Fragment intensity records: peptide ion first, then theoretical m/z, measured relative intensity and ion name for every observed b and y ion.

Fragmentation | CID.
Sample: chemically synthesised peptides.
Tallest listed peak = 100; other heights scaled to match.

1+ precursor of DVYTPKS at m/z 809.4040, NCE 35
x: 234.145; RelativeIntensity: 3; ann: y2+ / x: 331.198; RelativeIntensity: 100; ann: y3+ / x: 378.166; RelativeIntensity: 7; ann: b3+ / x: 432.245; RelativeIntensity: 23; ann: y4+ / x: 479.214; RelativeIntensity: 12; ann: b4+ / x: 595.309; RelativeIntensity: 21; ann: y5+ / x: 694.377; RelativeIntensity: 26; ann: y6+ / x: 704.361; RelativeIntensity: 2; ann: b6+

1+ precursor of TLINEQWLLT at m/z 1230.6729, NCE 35
x: 699.367; RelativeIntensity: 5; ann: b6+ / x: 885.446; RelativeIntensity: 21; ann: b7+ / x: 998.531; RelativeIntensity: 57; ann: b8+ / x: 1111.615; RelativeIntensity: 100; ann: b9+

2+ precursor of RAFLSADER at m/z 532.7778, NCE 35
x: 175.119; RelativeIntensity: 9; ann: y1+ / x: 304.162; RelativeIntensity: 85; ann: y2+ / x: 488.298; RelativeIntensity: 2; ann: b4+ / x: 646.367; RelativeIntensity: 2; ann: b6+ / x: 690.342; RelativeIntensity: 1; ann: y6+ / x: 761.394; RelativeIntensity: 100; ann: b7+ / x: 837.410; RelativeIntensity: 1; ann: y7+ / x: 890.437; RelativeIntensity: 5; ann: b8+ /
x: 908.447; RelativeIntensity: 3; ann: y8+

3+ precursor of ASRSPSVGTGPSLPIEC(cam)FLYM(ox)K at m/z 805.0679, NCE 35
x: 294.148; RelativeIntensity: 2; ann: y2+ / x: 315.178; RelativeIntensity: 1; ann: b3+ / x: 402.210; RelativeIntensity: 2; ann: b4+ / x: 439.201; RelativeIntensity: 2; ann: y6++ / x: 450.730; RelativeIntensity: 2; ann: b10++ / x: 457.212; RelativeIntensity: 13; ann: y3+ / x: 499.262; RelativeIntensity: 3; ann: b5+ / x: 503.722; RelativeIntensity: 2; ann: y7++ /
x: 542.773; RelativeIntensity: 7; ann: b12++ / x: 560.264; RelativeIntensity: 2; ann: y8++ / x: 570.296; RelativeIntensity: 6; ann: y4+ / x: 586.294; RelativeIntensity: 7; ann: b6+ / x: 599.315; RelativeIntensity: 45; ann: b13++ / x: 608.791; RelativeIntensity: 66; ann: y9++ / x: 647.841; RelativeIntensity: 4; ann: b14++ / x: 665.333; RelativeIntensity: 11; ann: y10++ /
x: 685.363; RelativeIntensity: 12; ann: b7+ / x: 704.383; RelativeIntensity: 11; ann: b15++ / x: 717.364; RelativeIntensity: 6; ann: y5+ / x: 742.384; RelativeIntensity: 11; ann: b8+ / x: 757.375; RelativeIntensity: 30; ann: y12++ / x: 768.904; RelativeIntensity: 10; ann: b16++ / x: 785.886; RelativeIntensity: 11; ann: y13++ / x: 836.410; RelativeIntensity: 3; ann: y14++ /
x: 843.432; RelativeIntensity: 10; ann: b9+ / x: 848.920; RelativeIntensity: 5; ann: b17++ / x: 864.920; RelativeIntensity: 6; ann: y15++ / x: 877.395; RelativeIntensity: 10; ann: y6+ / x: 900.453; RelativeIntensity: 17; ann: b10+ / x: 914.455; RelativeIntensity: 5; ann: y16++ / x: 922.454; RelativeIntensity: 8; ann: b18++ / x: 957.971; RelativeIntensity: 4; ann: y17++ /
x: 978.996; RelativeIntensity: 30; ann: b19++ / x: 997.506; RelativeIntensity: 3; ann: b11+ / x: 1006.437; RelativeIntensity: 14; ann: y7+ / x: 1050.013; RelativeIntensity: 5; ann: y19++ / x: 1060.528; RelativeIntensity: 11; ann: b20++ / x: 1084.538; RelativeIntensity: 6; ann: b12+ / x: 1119.521; RelativeIntensity: 5; ann: y8+ / x: 1128.064; RelativeIntensity: 2; ann: y20++ /
x: 1134.045; RelativeIntensity: 10; ann: b21++ / x: 1197.622; RelativeIntensity: 25; ann: b13+ / x: 1216.574; RelativeIntensity: 100; ann: y9+ / x: 1329.658; RelativeIntensity: 3; ann: y10+ / x: 1513.743; RelativeIntensity: 3; ann: y12+

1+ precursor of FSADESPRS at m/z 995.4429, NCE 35
x: 359.204; RelativeIntensity: 9; ann: y3+ / x: 446.236; RelativeIntensity: 36; ann: y4+ / x: 575.278; RelativeIntensity: 100; ann: y5+ / x: 637.246; RelativeIntensity: 2; ann: b6+ / x: 690.305; RelativeIntensity: 7; ann: y6+ / x: 761.342; RelativeIntensity: 3; ann: y7+ / x: 848.374; RelativeIntensity: 4; ann: y8+ / x: 890.400; RelativeIntensity: 29; ann: b8+

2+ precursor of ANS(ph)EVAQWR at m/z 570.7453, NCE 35
x: 175.119; RelativeIntensity: 9; ann: y1+ / x: 186.087; RelativeIntensity: 6; ann: b2+ / x: 330.185; RelativeIntensity: 1; ann: y5++ / x: 353.086; RelativeIntensity: 4; ann: b3+ / x: 361.198; RelativeIntensity: 60; ann: y2+ / x: 394.706; RelativeIntensity: 2; ann: y6++ / x: 478.205; RelativeIntensity: 6; ann: y7++ / x: 482.128; RelativeIntensity: 6; ann: b4+ /
x: 489.257; RelativeIntensity: 59; ann: y3+ / x: 535.227; RelativeIntensity: 7; ann: y8++ / x: 560.294; RelativeIntensity: 100; ann: y4+ / x: 581.197; RelativeIntensity: 5; ann: b5+ / x: 652.234; RelativeIntensity: 4; ann: b6+ / x: 659.362; RelativeIntensity: 30; ann: y5+ / x: 780.292; RelativeIntensity: 13; ann: b7+ / x: 788.405; RelativeIntensity: 9; ann: y6+ /
x: 955.403; RelativeIntensity: 11; ann: y7+ / x: 966.372; RelativeIntensity: 7; ann: b8+

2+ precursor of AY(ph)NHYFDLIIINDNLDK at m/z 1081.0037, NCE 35
x: 375.224; RelativeIntensity: 3; ann: y3+ / x: 429.117; RelativeIntensity: 5; ann: b3+ / x: 472.756; RelativeIntensity: 7; ann: y8++ / x: 489.267; RelativeIntensity: 7; ann: y4+ / x: 552.713; RelativeIntensity: 2; ann: b8++ / x: 566.176; RelativeIntensity: 11; ann: b4+ / x: 585.840; RelativeIntensity: 1; ann: y10++ / x: 604.294; RelativeIntensity: 8; ann: y5+ /
x: 609.255; RelativeIntensity: 3; ann: b9++ / x: 665.797; RelativeIntensity: 1; ann: b10++ / x: 716.888; RelativeIntensity: 2; ann: y12++ / x: 718.337; RelativeIntensity: 43; ann: y6+ / x: 722.339; RelativeIntensity: 3; ann: b11++ / x: 729.239; RelativeIntensity: 27; ann: b5+ / x: 779.361; RelativeIntensity: 3; ann: b12++ / x: 798.419; RelativeIntensity: 11; ann: y13++ /
x: 831.421; RelativeIntensity: 66; ann: y7+ / x: 836.874; RelativeIntensity: 6; ann: b13++ / x: 866.949; RelativeIntensity: 9; ann: y14++ / x: 876.308; RelativeIntensity: 23; ann: b6+ / x: 923.970; RelativeIntensity: 11; ann: y15++ / x: 944.505; RelativeIntensity: 100; ann: y8+ / x: 950.438; RelativeIntensity: 15; ann: b15++ / x: 991.335; RelativeIntensity: 52; ann: b7+ /
x: 1007.951; RelativeIntensity: 15; ann: b16++ / x: 1045.485; RelativeIntensity: 6; ann: y16++ / x: 1057.589; RelativeIntensity: 35; ann: y9+ / x: 1104.419; RelativeIntensity: 35; ann: b8+ / x: 1170.673; RelativeIntensity: 37; ann: y10+ / x: 1217.503; RelativeIntensity: 90; ann: b9+ / x: 1285.700; RelativeIntensity: 32; ann: y11+ / x: 1330.587; RelativeIntensity: 69; ann: b10+ /
x: 1432.768; RelativeIntensity: 64; ann: y12+ / x: 1443.671; RelativeIntensity: 54; ann: b11+ / x: 1557.714; RelativeIntensity: 10; ann: b12+ / x: 1595.832; RelativeIntensity: 23; ann: y13+ / x: 1672.741; RelativeIntensity: 12; ann: b13+ / x: 1732.891; RelativeIntensity: 4; ann: y14+ / x: 1786.784; RelativeIntensity: 4; ann: b14+ / x: 1899.868; RelativeIntensity: 5; ann: b15+

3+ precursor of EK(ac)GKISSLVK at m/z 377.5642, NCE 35
x: 147.113; RelativeIntensity: 5; ann: y1+ / x: 223.652; RelativeIntensity: 3; ann: y4++ / x: 246.181; RelativeIntensity: 6; ann: y2+ / x: 267.168; RelativeIntensity: 11; ann: y5++ / x: 300.155; RelativeIntensity: 2; ann: b2+ / x: 323.710; RelativeIntensity: 18; ann: y6++ / x: 359.265; RelativeIntensity: 81; ann: y3+ / x: 386.714; RelativeIntensity: 1; ann: b7++ /
x: 387.758; RelativeIntensity: 10; ann: y7++ / x: 416.269; RelativeIntensity: 100; ann: y8++ / x: 446.297; RelativeIntensity: 33; ann: y4+ / x: 485.272; RelativeIntensity: 1; ann: b4+ / x: 492.790; RelativeIntensity: 3; ann: b9++ / x: 501.321; RelativeIntensity: 2; ann: y9++ / x: 533.329; RelativeIntensity: 36; ann: y5+ / x: 646.413; RelativeIntensity: 5; ann: y6+

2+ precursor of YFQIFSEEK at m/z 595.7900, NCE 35
x: 276.155; RelativeIntensity: 5; ann: y2+ / x: 311.139; RelativeIntensity: 27; ann: b2+ / x: 405.198; RelativeIntensity: 5; ann: y3+ / x: 439.198; RelativeIntensity: 31; ann: b3+ / x: 440.724; RelativeIntensity: 11; ann: y7++ / x: 492.230; RelativeIntensity: 26; ann: y4+ / x: 514.258; RelativeIntensity: 4; ann: y8++ / x: 552.282; RelativeIntensity: 18; ann: b4+ /
x: 639.298; RelativeIntensity: 54; ann: y5+ / x: 699.350; RelativeIntensity: 11; ann: b5+ / x: 752.383; RelativeIntensity: 62; ann: y6+ / x: 786.382; RelativeIntensity: 4; ann: b6+ / x: 880.441; RelativeIntensity: 100; ann: y7+ / x: 915.425; RelativeIntensity: 2; ann: b7+ / x: 1027.510; RelativeIntensity: 6; ann: y8+ / x: 1044.467; RelativeIntensity: 4; ann: b8+

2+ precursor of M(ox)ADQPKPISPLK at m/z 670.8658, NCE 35
x: 219.080; RelativeIntensity: 8; ann: b2+ / x: 260.197; RelativeIntensity: 2; ann: y2+ / x: 334.107; RelativeIntensity: 11; ann: b3+ / x: 357.250; RelativeIntensity: 25; ann: y3+ / x: 392.687; RelativeIntensity: 1; ann: b7++ / x: 440.287; RelativeIntensity: 4; ann: y8++ / x: 444.282; RelativeIntensity: 23; ann: y4+ / x: 462.165; RelativeIntensity: 25; ann: b4+ /
x: 504.316; RelativeIntensity: 9; ann: y9++ / x: 541.271; RelativeIntensity: 7; ann: b10++ / x: 557.366; RelativeIntensity: 2; ann: y5+ / x: 559.218; RelativeIntensity: 2; ann: b5+ / x: 561.830; RelativeIntensity: 20; ann: y10++ / x: 597.813; RelativeIntensity: 9; ann: b11++ / x: 654.419; RelativeIntensity: 51; ann: y6+ / x: 687.313; RelativeIntensity: 4; ann: b6+ /
x: 782.513; RelativeIntensity: 7; ann: y7+ / x: 784.366; RelativeIntensity: 1; ann: b7+ / x: 879.566; RelativeIntensity: 100; ann: y8+ / x: 897.450; RelativeIntensity: 13; ann: b8+ / x: 984.482; RelativeIntensity: 24; ann: b9+ / x: 1007.625; RelativeIntensity: 11; ann: y9+ / x: 1081.535; RelativeIntensity: 1; ann: b10+ / x: 1122.652; RelativeIntensity: 9; ann: y10+ /
x: 1193.689; RelativeIntensity: 2; ann: y11+ / x: 1194.619; RelativeIntensity: 18; ann: b11+

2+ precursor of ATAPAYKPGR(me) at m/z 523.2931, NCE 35
x: 317.687; RelativeIntensity: 1; ann: y5++ / x: 343.209; RelativeIntensity: 12; ann: y3+ / x: 353.206; RelativeIntensity: 2; ann: y6++ / x: 401.732; RelativeIntensity: 100; ann: y7++ / x: 412.219; RelativeIntensity: 1; ann: b5+ / x: 437.251; RelativeIntensity: 36; ann: y8++ / x: 471.304; RelativeIntensity: 8; ann: y4+ / x: 487.775; RelativeIntensity: 4; ann: y9++ /
x: 575.282; RelativeIntensity: 2; ann: b6+ / x: 634.367; RelativeIntensity: 9; ann: y5+ / x: 705.404; RelativeIntensity: 4; ann: y6+ / x: 802.457; RelativeIntensity: 17; ann: y7+ / x: 873.494; RelativeIntensity: 2; ann: y8+

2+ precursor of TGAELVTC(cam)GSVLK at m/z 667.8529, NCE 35
x: 230.114; RelativeIntensity: 3; ann: b3+ / x: 260.197; RelativeIntensity: 5; ann: y2+ / x: 359.156; RelativeIntensity: 15; ann: b4+ / x: 446.297; RelativeIntensity: 8; ann: y4+ / x: 472.240; RelativeIntensity: 23; ann: b5+ / x: 503.319; RelativeIntensity: 14; ann: y5+ / x: 553.300; RelativeIntensity: 16; ann: y10++ / x: 571.309; RelativeIntensity: 34; ann: b6+ /
x: 588.818; RelativeIntensity: 5; ann: y11++ / x: 764.397; RelativeIntensity: 100; ann: y7+ / x: 832.387; RelativeIntensity: 5; ann: b8+ / x: 863.466; RelativeIntensity: 70; ann: y8+ / x: 889.408; RelativeIntensity: 4; ann: b9+ / x: 976.440; RelativeIntensity: 31; ann: b10+ / x: 1075.509; RelativeIntensity: 4; ann: b11+ / x: 1105.592; RelativeIntensity: 8; ann: y10+ /
x: 1176.629; RelativeIntensity: 1; ann: y11+ / x: 1188.593; RelativeIntensity: 10; ann: b12+

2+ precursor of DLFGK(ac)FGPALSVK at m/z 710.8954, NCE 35
x: 229.118; RelativeIntensity: 3; ann: b2+ / x: 246.181; RelativeIntensity: 4; ann: y2+ / x: 333.213; RelativeIntensity: 21; ann: y3+ / x: 376.187; RelativeIntensity: 7; ann: b3+ / x: 433.208; RelativeIntensity: 4; ann: b4+ / x: 446.297; RelativeIntensity: 8; ann: y4+ / x: 488.250; RelativeIntensity: 2; ann: b9++ / x: 494.795; RelativeIntensity: 2; ann: y9++ /
x: 517.334; RelativeIntensity: 1; ann: y5+ / x: 523.306; RelativeIntensity: 5; ann: y10++ / x: 596.840; RelativeIntensity: 79; ann: y11++ / x: 603.314; RelativeIntensity: 47; ann: b5+ / x: 614.387; RelativeIntensity: 26; ann: y6+ / x: 637.843; RelativeIntensity: 1; ann: b12++ / x: 653.382; RelativeIntensity: 4; ann: y12++ / x: 671.409; RelativeIntensity: 81; ann: y7+ /
x: 750.382; RelativeIntensity: 43; ann: b6+ / x: 807.404; RelativeIntensity: 15; ann: b7+ / x: 818.477; RelativeIntensity: 100; ann: y8+ / x: 904.456; RelativeIntensity: 1; ann: b8+ / x: 975.493; RelativeIntensity: 8; ann: b9+ / x: 988.583; RelativeIntensity: 11; ann: y9+ / x: 1045.604; RelativeIntensity: 37; ann: y10+ / x: 1088.578; RelativeIntensity: 33; ann: b10+ /
x: 1175.609; RelativeIntensity: 9; ann: b11+ / x: 1192.672; RelativeIntensity: 5; ann: y11+ / x: 1274.678; RelativeIntensity: 10; ann: b12+

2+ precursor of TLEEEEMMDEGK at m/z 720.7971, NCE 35
x: 204.134; RelativeIntensity: 2; ann: y2+ / x: 215.139; RelativeIntensity: 8; ann: b2+ / x: 333.177; RelativeIntensity: 6; ann: y3+ / x: 344.182; RelativeIntensity: 10; ann: b3+ / x: 420.167; RelativeIntensity: 2; ann: y7++ / x: 448.204; RelativeIntensity: 43; ann: y4+ / x: 473.224; RelativeIntensity: 10; ann: b4+ / x: 484.689; RelativeIntensity: 4; ann: y8++ /
x: 549.210; RelativeIntensity: 2; ann: y9++ / x: 579.244; RelativeIntensity: 42; ann: y5+ / x: 602.267; RelativeIntensity: 17; ann: b5+ / x: 613.731; RelativeIntensity: 27; ann: y10++ / x: 670.273; RelativeIntensity: 8; ann: y11++ / x: 710.285; RelativeIntensity: 49; ann: y6+ / x: 731.309; RelativeIntensity: 4; ann: b6+ / x: 839.327; RelativeIntensity: 32; ann: y7+ /
x: 862.350; RelativeIntensity: 15; ann: b7+ / x: 968.370; RelativeIntensity: 44; ann: y8+ / x: 993.390; RelativeIntensity: 23; ann: b8+ / x: 1097.413; RelativeIntensity: 62; ann: y9+ / x: 1108.417; RelativeIntensity: 11; ann: b9+ / x: 1226.455; RelativeIntensity: 100; ann: y10+ / x: 1237.460; RelativeIntensity: 14; ann: b10+ / x: 1294.481; RelativeIntensity: 6; ann: b11+ /
x: 1339.539; RelativeIntensity: 2; ann: y11+